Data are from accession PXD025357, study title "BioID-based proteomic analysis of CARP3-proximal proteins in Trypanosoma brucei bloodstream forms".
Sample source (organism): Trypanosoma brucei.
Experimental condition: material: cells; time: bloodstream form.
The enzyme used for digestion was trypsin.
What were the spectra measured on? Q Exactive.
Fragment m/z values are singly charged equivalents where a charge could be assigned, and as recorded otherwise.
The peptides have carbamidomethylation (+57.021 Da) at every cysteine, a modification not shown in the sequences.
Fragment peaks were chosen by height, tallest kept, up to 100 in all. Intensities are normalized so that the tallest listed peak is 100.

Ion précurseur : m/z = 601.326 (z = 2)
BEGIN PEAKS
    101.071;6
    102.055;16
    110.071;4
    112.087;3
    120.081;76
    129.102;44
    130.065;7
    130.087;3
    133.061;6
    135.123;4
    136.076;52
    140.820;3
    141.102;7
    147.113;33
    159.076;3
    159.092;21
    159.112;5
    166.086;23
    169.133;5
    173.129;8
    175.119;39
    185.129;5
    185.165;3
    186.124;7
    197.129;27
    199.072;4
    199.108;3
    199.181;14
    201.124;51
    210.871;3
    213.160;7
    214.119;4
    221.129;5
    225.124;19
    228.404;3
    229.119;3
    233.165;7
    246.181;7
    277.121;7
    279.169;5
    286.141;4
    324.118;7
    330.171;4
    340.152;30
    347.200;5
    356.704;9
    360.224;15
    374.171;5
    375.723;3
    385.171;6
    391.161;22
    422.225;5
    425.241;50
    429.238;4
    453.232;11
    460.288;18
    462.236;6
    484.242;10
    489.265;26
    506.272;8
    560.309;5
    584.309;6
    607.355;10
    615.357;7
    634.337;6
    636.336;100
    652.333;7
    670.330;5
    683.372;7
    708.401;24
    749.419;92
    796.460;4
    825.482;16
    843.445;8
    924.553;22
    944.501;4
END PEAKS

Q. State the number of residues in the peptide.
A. The peptide has 10 residues.

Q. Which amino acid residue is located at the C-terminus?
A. Lysine, written K.

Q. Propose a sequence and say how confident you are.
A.
1. [-17.0265]-QLDIIFENVK, 99%

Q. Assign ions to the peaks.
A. 147.113 y1 +K; 246.181 y2 +V; 360.224 y3 +N; 489.265 y4 +E; 636.336 y5 +F; 749.419 y6 +I; 225.124 b2 +[-17.0265]-QL; 340.152 b3 +D; 453.232 b4 +I; 129.102 y1-18; 130.087 y1-17; 197.129 a2; 425.241 a4; 391.161 internal FEN; 101.071 immonium Q; 102.055 immonium E; 120.081 immonium F